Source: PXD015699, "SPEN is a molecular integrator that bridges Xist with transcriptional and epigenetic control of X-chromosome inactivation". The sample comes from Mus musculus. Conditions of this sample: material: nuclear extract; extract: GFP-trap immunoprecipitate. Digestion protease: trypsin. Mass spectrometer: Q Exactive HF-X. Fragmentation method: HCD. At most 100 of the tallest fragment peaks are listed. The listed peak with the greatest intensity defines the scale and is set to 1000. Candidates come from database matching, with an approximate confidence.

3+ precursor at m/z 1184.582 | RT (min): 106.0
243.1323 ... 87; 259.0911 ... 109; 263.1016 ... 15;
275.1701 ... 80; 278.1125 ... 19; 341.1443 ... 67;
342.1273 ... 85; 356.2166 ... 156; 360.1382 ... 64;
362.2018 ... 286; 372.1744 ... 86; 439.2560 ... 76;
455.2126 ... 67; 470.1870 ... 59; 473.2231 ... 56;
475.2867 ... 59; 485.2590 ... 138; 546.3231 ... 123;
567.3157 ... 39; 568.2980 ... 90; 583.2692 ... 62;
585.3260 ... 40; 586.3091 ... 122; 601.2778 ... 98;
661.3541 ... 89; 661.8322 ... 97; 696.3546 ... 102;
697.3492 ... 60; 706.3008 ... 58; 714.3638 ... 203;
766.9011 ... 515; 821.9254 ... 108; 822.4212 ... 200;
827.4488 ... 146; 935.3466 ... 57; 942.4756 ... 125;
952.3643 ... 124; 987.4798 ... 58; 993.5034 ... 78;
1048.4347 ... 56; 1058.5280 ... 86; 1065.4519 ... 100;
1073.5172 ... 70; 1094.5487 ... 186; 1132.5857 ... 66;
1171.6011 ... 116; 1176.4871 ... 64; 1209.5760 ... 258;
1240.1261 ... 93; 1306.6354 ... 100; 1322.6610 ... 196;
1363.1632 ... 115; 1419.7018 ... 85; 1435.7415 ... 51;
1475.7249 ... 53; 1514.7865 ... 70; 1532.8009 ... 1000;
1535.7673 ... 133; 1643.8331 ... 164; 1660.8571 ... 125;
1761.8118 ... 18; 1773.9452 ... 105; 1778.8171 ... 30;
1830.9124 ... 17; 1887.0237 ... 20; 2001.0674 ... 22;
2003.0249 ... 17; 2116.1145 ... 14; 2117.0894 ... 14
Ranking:
- LLEETQLDMSEFDNLLQPIIDTCTKDAISAGK	0.99
Modified residues: none
Chemical formula: C153H251N37O55S2
Backbone bonds with an ion: 23 of 31
Source protein: Calcium homeostasis endoplasmic reticulum protein (Cherp, Q8CGZ0)
Residues: 146-177
Taxon: Mus musculus
Measured neutral mass: 3550.724 Da
Order not shown by the fragments: L1-E3, S10-F12, C23-K25, A30-K32
Peak assignments: 243.1323 LE internal, 259.0911 EE internal, 263.1016 FD internal, 275.1701 y3, 342.1273 EET-H2O internal, 356.2166 b3, 360.1382 EET internal, 362.2018 y4, 372.1744 LEE internal, 439.2560 PIID internal, 473.2231 LEET internal, 475.2867 y5, 485.2590 b4, 546.3231 y6, 568.2980 b5-H2O, 586.3091 b5, 661.3541 y7, 661.8322 y13^2, 696.3546 b6-H2O, 697.3492 b6-NH3, 714.3638 b6, 766.9011 y15^2, 821.9254 y16-H2O^2, 822.4212 y16-NH3^2, 827.4488 b7, 942.4756 b8, 993.5034 y10, 1073.5172 b9, 1094.5487 y11, 1209.5760 y12, 1240.1261 y23^2, 1322.6610 y13, 1363.1632 y25^2, 1419.7018 y26^2, 1435.7415 y14, 1514.7865 y15-H2O, 1532.8009 y15, 1643.8331 y16-NH3, 1660.8571 y16, 1773.9452 y17, 1778.8171 b15, 1887.0237 y18, 2001.0674 y19, 2116.1145 y20